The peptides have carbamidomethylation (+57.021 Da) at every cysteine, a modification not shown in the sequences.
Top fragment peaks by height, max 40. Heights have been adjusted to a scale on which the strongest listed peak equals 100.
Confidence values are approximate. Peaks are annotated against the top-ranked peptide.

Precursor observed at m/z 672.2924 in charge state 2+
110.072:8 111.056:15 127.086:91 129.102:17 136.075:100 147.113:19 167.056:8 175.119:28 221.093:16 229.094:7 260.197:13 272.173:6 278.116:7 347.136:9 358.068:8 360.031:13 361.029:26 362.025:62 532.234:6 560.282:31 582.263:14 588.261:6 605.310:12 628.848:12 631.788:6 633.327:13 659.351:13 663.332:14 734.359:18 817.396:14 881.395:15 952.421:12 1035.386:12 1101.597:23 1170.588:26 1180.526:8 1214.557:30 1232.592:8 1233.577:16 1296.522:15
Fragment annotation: 147.113 y(1) | 260.197 y(2) | 605.310 y(5) | 734.359 y(6) | 881.395 y(7) | 952.421 y(8) | 1180.526 y(11) | 221.093 b(2) | 278.116 b(3) | 129.102 y(1)-H2O | 817.396 y(7)-CH4SO | 229.094 internal GGN | 136.075 immonium Y
Proposed peptide: YGGNAM[+15.9949]ESEELK
Assignment confidence: 99%
Mods: oxidation on M6
Theoretical neutral mass: 1342.5711 Da
Share of listed intensity explained: 33%
Backbone bonds with an ion: 9 of 11
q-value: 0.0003
Protein match: Acetylglutamate kinase (argB, Q9HTN2)
Location: 34-45
Precursor neutral mass: 1342.570 Da

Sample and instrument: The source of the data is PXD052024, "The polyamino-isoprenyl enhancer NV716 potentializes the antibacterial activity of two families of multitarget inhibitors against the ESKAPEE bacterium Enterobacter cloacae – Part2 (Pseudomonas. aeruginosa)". Species of origin: Pseudomonas aeruginosa BWHPSA046. The sample: strain: PAO1; material: total cell lysate; extract: streptavidin enrichment of desthiobiotin-clicked proteins. Enzymatic digestion was performed using trypsin. Instrument used: Q Exactive Plus. Note that fragments of known charge are reported as if singly charged.